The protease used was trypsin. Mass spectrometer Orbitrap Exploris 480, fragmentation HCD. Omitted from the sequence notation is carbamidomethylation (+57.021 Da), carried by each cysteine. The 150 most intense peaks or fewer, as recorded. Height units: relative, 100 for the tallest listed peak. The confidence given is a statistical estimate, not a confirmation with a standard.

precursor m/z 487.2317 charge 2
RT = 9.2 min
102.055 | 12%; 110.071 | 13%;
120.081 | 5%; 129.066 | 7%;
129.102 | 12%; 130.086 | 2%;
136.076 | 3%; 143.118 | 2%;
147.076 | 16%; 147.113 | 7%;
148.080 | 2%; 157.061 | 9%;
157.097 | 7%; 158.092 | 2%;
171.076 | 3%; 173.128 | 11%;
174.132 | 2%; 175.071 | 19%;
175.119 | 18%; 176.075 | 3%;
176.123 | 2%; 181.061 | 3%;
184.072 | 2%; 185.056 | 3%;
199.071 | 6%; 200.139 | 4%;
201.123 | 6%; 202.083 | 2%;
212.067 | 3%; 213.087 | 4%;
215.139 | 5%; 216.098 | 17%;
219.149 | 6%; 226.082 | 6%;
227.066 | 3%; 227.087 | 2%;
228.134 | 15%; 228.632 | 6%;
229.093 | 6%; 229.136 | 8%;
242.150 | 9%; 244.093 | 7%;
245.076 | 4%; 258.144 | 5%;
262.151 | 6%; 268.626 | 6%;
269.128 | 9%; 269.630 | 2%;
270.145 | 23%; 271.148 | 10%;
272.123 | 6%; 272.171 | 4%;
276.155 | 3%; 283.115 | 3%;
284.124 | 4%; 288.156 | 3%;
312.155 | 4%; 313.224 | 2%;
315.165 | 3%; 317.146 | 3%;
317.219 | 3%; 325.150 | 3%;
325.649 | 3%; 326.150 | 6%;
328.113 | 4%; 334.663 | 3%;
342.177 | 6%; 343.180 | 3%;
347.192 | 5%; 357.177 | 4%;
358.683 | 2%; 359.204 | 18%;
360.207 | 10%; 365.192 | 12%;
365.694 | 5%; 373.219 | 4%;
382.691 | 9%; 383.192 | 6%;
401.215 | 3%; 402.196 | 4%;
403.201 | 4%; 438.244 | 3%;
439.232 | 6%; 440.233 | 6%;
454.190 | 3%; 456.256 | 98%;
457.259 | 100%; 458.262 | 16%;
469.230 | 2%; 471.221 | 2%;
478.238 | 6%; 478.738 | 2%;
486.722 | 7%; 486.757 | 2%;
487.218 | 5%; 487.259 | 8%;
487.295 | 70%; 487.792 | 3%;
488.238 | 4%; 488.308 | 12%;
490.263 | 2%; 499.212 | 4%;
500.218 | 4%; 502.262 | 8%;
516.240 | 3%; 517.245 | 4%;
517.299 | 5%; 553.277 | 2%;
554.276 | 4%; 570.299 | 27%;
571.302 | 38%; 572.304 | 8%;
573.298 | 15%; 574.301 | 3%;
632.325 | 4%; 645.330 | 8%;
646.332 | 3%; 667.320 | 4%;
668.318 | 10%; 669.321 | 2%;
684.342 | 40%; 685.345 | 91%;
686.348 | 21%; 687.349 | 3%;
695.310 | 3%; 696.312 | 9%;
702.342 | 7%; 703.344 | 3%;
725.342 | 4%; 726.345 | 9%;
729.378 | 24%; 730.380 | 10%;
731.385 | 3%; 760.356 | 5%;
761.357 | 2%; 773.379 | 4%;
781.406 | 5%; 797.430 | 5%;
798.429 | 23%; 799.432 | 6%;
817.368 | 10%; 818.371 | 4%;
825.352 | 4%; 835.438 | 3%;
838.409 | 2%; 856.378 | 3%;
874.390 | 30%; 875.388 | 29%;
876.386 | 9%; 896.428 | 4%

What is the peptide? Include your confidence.
VGDEAETPR - 99%

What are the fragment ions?
y1 +R 175.119 | y2 +P 272.171 | y3 +T 373.219 | y4 +E 502.262 | y5 +A 573.298 | y6 +E 702.342 | y7 +D 817.368 | y8 +G 874.390 | b2 +VG 157.097 | b3 +D 272.123 | y1-NH3 158.092 | y8-H2O 856.378 | b5-H2O 454.190 | a2 129.102 | immonium E 102.055 | y1 13C 176.123 | y5 13C 574.301 | y6 13C 703.344 | y7 13C 818.371 | y8 13C 875.388 | y8 13C2 876.386

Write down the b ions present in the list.
b2 and b3.